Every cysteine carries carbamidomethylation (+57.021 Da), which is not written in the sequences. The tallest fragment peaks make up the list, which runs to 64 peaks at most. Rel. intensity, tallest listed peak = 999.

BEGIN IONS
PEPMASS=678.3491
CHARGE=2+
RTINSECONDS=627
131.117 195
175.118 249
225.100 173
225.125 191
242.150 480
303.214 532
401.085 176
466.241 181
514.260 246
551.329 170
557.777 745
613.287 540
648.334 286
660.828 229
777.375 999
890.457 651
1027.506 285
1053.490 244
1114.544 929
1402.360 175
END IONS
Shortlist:
* LQSHIESEEKR	0.99
PTMs: none; Chemical formula: C56H94N18O21; Precursor error: -0.3 ppm; Matched intensity: 88%; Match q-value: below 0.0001; Measured neutral mass: 1354.684 Da
Assignments: 777.375 [y6] | 1114.544 [y9] | 557.777 [y9++] | 890.457 [y7] | 613.287 [y10-NH3++] | 303.214 [y2] | 242.150 [b2] | 648.334 [y5] | 1027.506 [y8] | 175.118 [y1] | 514.260 [y8++] | 1053.490 [b9] | 225.125 [b2-NH3] | 466.241 [b4] | 225.100 [int SH]

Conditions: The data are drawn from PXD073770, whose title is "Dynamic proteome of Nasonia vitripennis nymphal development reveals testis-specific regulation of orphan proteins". The sample originates from Nasonia vitripennis. Protein digestion was performed with trypsin. The mass spectrometer was Q Exactive HF.